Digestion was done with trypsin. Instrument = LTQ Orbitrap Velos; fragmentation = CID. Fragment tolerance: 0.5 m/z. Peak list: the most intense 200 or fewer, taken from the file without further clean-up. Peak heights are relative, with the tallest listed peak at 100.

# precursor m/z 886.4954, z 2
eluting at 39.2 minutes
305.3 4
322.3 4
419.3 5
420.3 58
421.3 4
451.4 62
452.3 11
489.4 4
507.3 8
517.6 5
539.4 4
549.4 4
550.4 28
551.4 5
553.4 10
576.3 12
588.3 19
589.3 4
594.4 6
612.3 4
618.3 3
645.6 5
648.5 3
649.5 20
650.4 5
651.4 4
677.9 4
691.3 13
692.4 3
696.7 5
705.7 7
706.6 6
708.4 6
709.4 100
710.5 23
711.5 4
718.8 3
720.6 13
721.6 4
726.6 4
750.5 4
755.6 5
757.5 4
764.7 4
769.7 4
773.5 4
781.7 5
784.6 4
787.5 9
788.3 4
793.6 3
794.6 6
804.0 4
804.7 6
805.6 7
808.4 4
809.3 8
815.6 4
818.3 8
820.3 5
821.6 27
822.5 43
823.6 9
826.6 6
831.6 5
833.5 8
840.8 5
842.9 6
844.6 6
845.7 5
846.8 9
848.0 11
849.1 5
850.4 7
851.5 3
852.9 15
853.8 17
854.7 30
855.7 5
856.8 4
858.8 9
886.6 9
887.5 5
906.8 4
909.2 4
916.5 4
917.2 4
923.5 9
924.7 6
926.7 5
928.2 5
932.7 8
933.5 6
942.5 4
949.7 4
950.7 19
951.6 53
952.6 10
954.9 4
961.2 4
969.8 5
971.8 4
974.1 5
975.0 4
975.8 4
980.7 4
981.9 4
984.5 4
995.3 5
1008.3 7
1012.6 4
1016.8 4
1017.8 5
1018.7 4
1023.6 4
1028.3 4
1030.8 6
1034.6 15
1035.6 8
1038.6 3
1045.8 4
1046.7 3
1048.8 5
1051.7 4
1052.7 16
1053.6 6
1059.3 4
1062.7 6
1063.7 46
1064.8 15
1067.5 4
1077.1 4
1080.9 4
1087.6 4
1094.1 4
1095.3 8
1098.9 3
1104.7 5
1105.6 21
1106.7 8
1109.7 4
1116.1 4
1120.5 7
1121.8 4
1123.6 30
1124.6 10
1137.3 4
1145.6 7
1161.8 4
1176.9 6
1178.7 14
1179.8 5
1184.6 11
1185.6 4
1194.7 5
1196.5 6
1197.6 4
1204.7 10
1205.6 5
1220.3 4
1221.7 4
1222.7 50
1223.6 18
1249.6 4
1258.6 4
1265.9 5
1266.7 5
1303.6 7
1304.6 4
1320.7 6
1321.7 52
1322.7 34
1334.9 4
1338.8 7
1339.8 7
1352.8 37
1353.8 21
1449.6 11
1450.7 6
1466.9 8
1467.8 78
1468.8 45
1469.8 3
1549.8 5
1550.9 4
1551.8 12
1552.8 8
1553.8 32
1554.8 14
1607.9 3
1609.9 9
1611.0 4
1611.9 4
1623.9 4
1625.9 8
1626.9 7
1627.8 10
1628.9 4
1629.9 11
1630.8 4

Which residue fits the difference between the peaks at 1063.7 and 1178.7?
The match is aspartate (D): gap 115.0, residue mass 115.0.

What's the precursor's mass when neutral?
1770.976 Da = 2 × (m/z − 1.00728).

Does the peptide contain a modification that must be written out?
Yes: an iTRAQ 8-plex tag on the N-terminus and an iTRAQ 8-plex tag on K11.

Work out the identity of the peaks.
y1 at 451.4; y2 at 550.4; y3 at 649.5; y4 at 720.6; y5 at 821.6; y6 at 950.7; y7 at 1063.7; y8 at 1178.7; y9 at 1265.9; y10 at 1352.8; b1 at 420.3; b2 at 507.3; b3 at 594.4; b4 at 709.4; b5 at 822.5; b6 at 951.6; b7 at 1052.7; b8 at 1123.6; b9 at 1222.7; b10 at 1321.7; b2-18 at 489.4; b3-18 at 576.3; b4-18 at 691.3; b7-18 at 1034.6; b8-18 at 1105.6; b9-18 at 1204.7; a6 at 923.5; b1 iso1 at 421.3; y1 iso1 at 452.3; y2 iso1 at 551.4; y3 iso1 at 650.4; b4-18 iso1 at 692.4; b4 iso1 at 710.5; y4 iso1 at 721.6; b5 iso1 at 823.6; b6 iso1 at 952.6; b7-18 iso1 at 1035.6; b7 iso1 at 1053.6; y7 iso1 at 1064.8; b8-18 iso1 at 1106.7; b8 iso1 at 1124.6; y8 iso1 at 1179.8; b9-18 iso1 at 1205.6; b9 iso1 at 1223.6; y9 iso1 at 1266.7; b10 iso1 at 1322.7; y10 iso1 at 1353.8

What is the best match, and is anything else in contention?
{"(itraq8)-DSSDIETAVVK(itraq8)": 0.99}

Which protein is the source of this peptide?
Histone-lysine N-methyltransferase, H3 lysine-36 specific (Nsd1, A0A8I6AMN8, Rattus norvegicus), residues 847 to 857.

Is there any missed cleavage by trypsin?
None were missed.

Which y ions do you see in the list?
y1, y2, y3, y4, y5, y6, y7, y8, y9 and y10.

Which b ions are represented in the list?
b1, b2, b3, b4, b5, b6, b7, b8, b9 and b10.